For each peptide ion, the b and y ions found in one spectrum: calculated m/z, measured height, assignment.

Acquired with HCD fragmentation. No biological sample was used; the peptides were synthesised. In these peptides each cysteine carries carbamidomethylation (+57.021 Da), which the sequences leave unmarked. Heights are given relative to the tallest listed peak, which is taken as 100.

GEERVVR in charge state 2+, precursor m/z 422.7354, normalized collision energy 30
Masse 175.119 Int. 58 "y1+"
Masse 187.071 Int. 14 "b2+"
Masse 265.182 Int. 22 "y4++"
Masse 274.187 Int. 9 "y2+"
Masse 329.703 Int. 100 "y5++"
Masse 373.256 Int. 13 "y3+"
Masse 472.215 Int. 6 "b4+"
Masse 571.283 Int. 10 "b5+"
Masse 670.352 Int. 22 "b6+"

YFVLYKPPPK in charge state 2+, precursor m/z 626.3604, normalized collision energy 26
Masse 147.113 Int. 1 "y1+"
Masse 244.166 Int. 7 "y2+"
Masse 311.139 Int. 100 "b2+"
Masse 341.218 Int. 6 "y3+"
Masse 410.207 Int. 55 "b3+"
Masse 421.760 Int. 6 "y7++"
Masse 438.271 Int. 61 "y4+"
Masse 471.295 Int. 49 "y8++"
Masse 504.781 Int. 2 "b8++"
Masse 523.292 Int. 15 "b4+"
Masse 544.829 Int. 18 "y9++"
Masse 566.366 Int. 23 "y5+"
Masse 686.355 Int. 9 "b5+"
Masse 729.429 Int. 67 "y6+"
Masse 814.450 Int. 2 "b6+"
Masse 842.513 Int. 80 "y7+"
Masse 911.503 Int. 4 "b7+"
Masse 941.582 Int. 79 "y8+"
Masse 1008.555 Int. 4 "b8+"
Masse 1088.650 Int. 4 "y9+"

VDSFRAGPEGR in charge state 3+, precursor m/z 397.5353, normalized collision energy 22
Masse 215.103 Int. 9 "b2+"
Masse 232.140 Int. 3 "y2+"
Masse 371.701 Int. 1 "y7++"
Masse 445.236 Int. 4 "y8++"
Masse 458.236 Int. 1 "y4+"
Masse 488.752 Int. 79 "y9++"
Masse 546.265 Int. 100 "y10++"

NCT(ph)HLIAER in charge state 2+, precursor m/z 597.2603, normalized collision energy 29
Masse 175.119 Int. 36 "y1+"
Masse 275.081 Int. 32 "b2+"
Masse 304.162 Int. 14 "y2+"
Masse 369.716 Int. 51 "y6++"
Masse 375.199 Int. 79 "y3+"
Masse 456.095 Int. 12 "b3+"
Masse 488.283 Int. 88 "y4+"
Masse 593.154 Int. 19 "b4+"
Masse 601.367 Int. 100 "y5+"
Masse 706.238 Int. 24 "b5+"
Masse 738.426 Int. 84 "y6+"
Masse 819.322 Int. 18 "b6+"
Masse 890.359 Int. 5 "b7+"
Masse 919.440 Int. 9 "y7+"
Masse 1019.402 Int. 7 "b8+"

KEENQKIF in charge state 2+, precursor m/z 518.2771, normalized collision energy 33
Masse 166.086 Int. 26 "y1+"
Masse 258.145 Int. 5 "b2+"
Masse 279.170 Int. 32 "y2+"
Masse 379.196 Int. 11 "b6++"
Masse 387.187 Int. 11 "b3+"
Masse 407.265 Int. 11 "y3+"
Masse 435.738 Int. 73 "b7++"
Masse 501.230 Int. 17 "b4+"
Masse 535.324 Int. 2 "y4+"
Masse 629.289 Int. 39 "b5+"
Masse 649.367 Int. 3 "y5+"
Masse 757.384 Int. 100 "b6+"
Masse 778.409 Int. 8 "y6+"
Masse 870.468 Int. 7 "b7+"
Masse 907.452 Int. 11 "y7+"

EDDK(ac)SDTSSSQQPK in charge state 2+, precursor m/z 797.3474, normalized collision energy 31
Masse 147.113 Int. 4 "y1+"
Masse 244.166 Int. 56 "y2+"
Masse 245.077 Int. 2 "b2+"
Masse 372.224 Int. 11 "y3+"
Masse 500.283 Int. 4 "y4+"
Masse 530.209 Int. 11 "b4+"
Masse 587.315 Int. 18 "y5+"
Masse 674.347 Int. 31 "y6+"
Masse 761.379 Int. 40 "y7+"
Masse 862.427 Int. 36 "y8+"
Masse 977.453 Int. 59 "y9+"
Masse 1064.485 Int. 100 "y10+"
Masse 1234.591 Int. 5 "y11+"
Masse 1349.618 Int. 3 "y12+"

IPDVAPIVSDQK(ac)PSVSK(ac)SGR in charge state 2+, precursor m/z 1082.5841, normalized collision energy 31
Masse 211.144 Int. 10 "b2+"
Masse 326.171 Int. 23 "b3+"
Masse 425.239 Int. 30 "b4+"
Masse 496.277 Int. 33 "b5+"
Masse 576.310 Int. 19 "y5+"
Masse 593.329 Int. 9 "b6+"
Masse 706.413 Int. 8 "b7+"
Masse 834.949 Int. 32 "y15++"
Masse 859.463 Int. 93 "y8+"
Masse 1029.569 Int. 27 "y9+"
Masse 1157.627 Int. 39 "y10+"
Masse 1272.654 Int. 29 "y11+"
Masse 1305.705 Int. 7 "b12+"
Masse 1359.686 Int. 57 "y12+"
Masse 1458.755 Int. 41 "y13+"
Masse 1668.891 Int. 100 "y15+"
Masse 1739.929 Int. 9 "y16+"

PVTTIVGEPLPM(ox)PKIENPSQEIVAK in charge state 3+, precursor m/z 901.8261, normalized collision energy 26
Masse 147.113 Int. 7 "y1+"
Masse 197.128 Int. 40 "b2+"
Masse 218.150 Int. 11 "y2+"
Masse 298.176 Int. 44 "b3+"
Masse 317.218 Int. 13 "y3+"
Masse 399.224 Int. 44 "b4+"
Masse 512.308 Int. 35 "b5+"
Masse 611.376 Int. 25 "b6+"
Masse 668.398 Int. 4 "b7+"
Masse 726.906 Int. 9 "y13++"
Masse 797.440 Int. 13 "b8+"
Masse 848.951 Int. 47 "y15++"
Masse 871.488 Int. 9 "y8+"
Masse 954.019 Int. 73 "y17++"
Masse 1007.577 Int. 4 "b10+"
Masse 1018.540 Int. 15 "y18++"
Masse 1047.051 Int. 96 "y19++"
Masse 1096.585 Int. 100 "y20++"
Masse 1153.127 Int. 22 "y21++"
Masse 1203.651 Int. 20 "y22++"
Masse 1227.658 Int. 5 "y11+"
Masse 1254.175 Int. 45 "y23++"
Masse 1452.806 Int. 11 "y13+"

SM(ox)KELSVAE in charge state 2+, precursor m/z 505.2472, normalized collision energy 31
Masse 148.060 Int. 84 "y1+"
Masse 219.098 Int. 100 "y2+"
Masse 235.075 Int. 8 "b2+"
Masse 318.166 Int. 3 "y3+"
Masse 346.668 Int. 3 "b6++"
Masse 363.170 Int. 4 "b3+"
Masse 396.202 Int. 5 "b7++"
Masse 405.198 Int. 3 "y4+"
Masse 431.721 Int. 4 "b8++"
Masse 492.212 Int. 8 "b4+"
Masse 605.296 Int. 13 "b5+"
Masse 692.328 Int. 19 "b6+"
Masse 775.420 Int. 10 "y7+"
Masse 791.397 Int. 26 "b7+"
Masse 862.434 Int. 8 "b8+"

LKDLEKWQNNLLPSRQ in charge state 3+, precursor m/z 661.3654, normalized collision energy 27
Masse 147.076 Int. 4 "y1+"
Masse 242.186 Int. 14 "b2+"
Masse 244.135 Int. 8 "y4++"
Masse 300.677 Int. 2 "y5++"
Masse 357.213 Int. 7 "b3+"
Masse 390.210 Int. 2 "y3+"
Masse 470.297 Int. 2 "b4+"
Masse 487.262 Int. 100 "y4+"
Masse 521.290 Int. 1 "b8++"
Masse 578.311 Int. 3 "b9++"
Masse 599.340 Int. 5 "b5+"
Masse 600.346 Int. 39 "y5+"
Masse 628.331 Int. 1 "y10++"
Masse 635.333 Int. 10 "b10++"
Masse 691.875 Int. 14 "b11++"
Masse 692.378 Int. 16 "y11++"
Masse 713.430 Int. 11 "y6+"
Masse 727.435 Int. 2 "b6+"
Masse 748.417 Int. 10 "b12++"
Masse 756.900 Int. 6 "y12++"
Masse 813.442 Int. 7 "y13++"
Masse 827.473 Int. 5 "y7+"
Masse 870.955 Int. 39 "y14++"
Masse 913.514 Int. 2 "b7+"
Masse 935.003 Int. 2 "y15++"
Masse 941.516 Int. 5 "y8+"
Masse 1041.573 Int. 1 "b8+"
Masse 1069.575 Int. 2 "y9+"
Masse 1255.654 Int. 5 "y10+"

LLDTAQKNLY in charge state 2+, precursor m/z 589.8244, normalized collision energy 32
Masse 182.081 Int. 91 "y1+"
Masse 227.175 Int. 100 "b2+"
Masse 295.165 Int. 26 "y2+"
Masse 342.202 Int. 48 "b3+"
Masse 409.208 Int. 4 "y3+"
Masse 442.745 Int. 8 "b8++"
Masse 443.250 Int. 18 "b4+"
Masse 499.287 Int. 5 "b9++"
Masse 514.287 Int. 13 "b5+"
Masse 537.303 Int. 80 "y4+"
Masse 642.346 Int. 12 "b6+"
Masse 665.362 Int. 32 "y5+"
Masse 736.399 Int. 36 "y6+"
Masse 770.441 Int. 21 "b7+"
Masse 837.446 Int. 35 "y7+"
Masse 884.484 Int. 85 "b8+"
Masse 952.473 Int. 85 "y8+"
Masse 997.568 Int. 19 "b9+"
Masse 1065.557 Int. 16 "y9+"

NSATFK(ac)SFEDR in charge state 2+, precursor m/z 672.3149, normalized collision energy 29
Masse 175.119 Int. 18 "y1+"
Masse 202.082 Int. 56 "b2+"
Masse 273.119 Int. 36 "b3+"
Masse 290.146 Int. 15 "y2+"
Masse 374.167 Int. 16 "b4+"
Masse 412.201 Int. 6 "y6++"
Masse 419.188 Int. 11 "y3+"
Masse 485.735 Int. 14 "y7++"
Masse 521.235 Int. 1 "b5+"
Masse 527.746 Int. 1 "b9++"
Masse 536.259 Int. 8 "y8++"
Masse 566.257 Int. 22 "y4+"
Masse 571.777 Int. 4 "y9++"
Masse 653.289 Int. 100 "y5+"
Masse 691.341 Int. 3 "b6+"
Masse 823.394 Int. 75 "y6+"
Masse 970.463 Int. 76 "y7+"
Masse 1054.484 Int. 2 "b9+"
Masse 1071.510 Int. 99 "y8+"
Masse 1142.548 Int. 41 "y9+"
Masse 1229.580 Int. 3 "y10+"

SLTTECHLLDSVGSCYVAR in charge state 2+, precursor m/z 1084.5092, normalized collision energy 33
Masse 175.119 Int. 23 "y1+"
Masse 201.123 Int. 17 "b2+"
Masse 246.156 Int. 11 "y2+"
Masse 302.171 Int. 8 "b3+"
Masse 345.224 Int. 4 "y3+"
Masse 508.288 Int. 4 "y4+"
Masse 532.261 Int. 4 "b5+"
Masse 668.318 Int. 8 "y5+"
Masse 692.292 Int. 4 "b6+"
Masse 738.867 Int. 17 "y13++"
Masse 755.350 Int. 9 "y6+"
Masse 812.372 Int. 54 "y7+"
Masse 818.882 Int. 18 "y14++"
Masse 829.351 Int. 40 "b7+"
Masse 883.403 Int. 5 "y15++"
Masse 911.440 Int. 17 "y8+"
Masse 933.927 Int. 14 "y16++"
Masse 942.435 Int. 42 "b8+"
Masse 984.451 Int. 29 "y17++"
Masse 998.472 Int. 92 "y9+"
Masse 1055.519 Int. 19 "b9+"
Masse 1113.499 Int. 74 "y10+"
Masse 1170.546 Int. 21 "b10+"
Masse 1226.583 Int. 100 "y11+"
Masse 1339.667 Int. 62 "y12+"
Masse 1476.726 Int. 23 "y13+"
Masse 1636.757 Int. 8 "y14+"

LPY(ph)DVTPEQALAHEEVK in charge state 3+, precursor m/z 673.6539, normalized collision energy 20
Masse 147.113 Int. 16 "y1+"
Masse 211.144 Int. 4 "b2+"
Masse 246.181 Int. 59 "y2+"
Masse 321.166 Int. 4 "y5++"
Masse 413.227 Int. 5 "y7++"
Masse 448.745 Int. 6 "y8++"
Masse 504.266 Int. 3 "y4+"
Masse 512.775 Int. 20 "y9++"
Masse 625.822 Int. 26 "y11++"
Masse 641.325 Int. 27 "y5+"
Masse 676.346 Int. 10 "y12++"
Masse 712.362 Int. 39 "y6+"
Masse 725.880 Int. 4 "y13++"
Masse 758.348 Int. 11 "b13++"
Masse 769.317 Int. 40 "b6+"
Masse 822.869 Int. 4 "b14++"
Masse 825.446 Int. 22 "y7+"
Masse 887.390 Int. 100 "b15++"
Masse 896.484 Int. 17 "y8+"
Masse 904.909 Int. 13 "y15++"
Masse 936.924 Int. 21 "b16++"
Masse 953.435 Int. 12 "y16++"
Masse 995.412 Int. 14 "b8+"
Masse 1194.508 Int. 10 "b10+"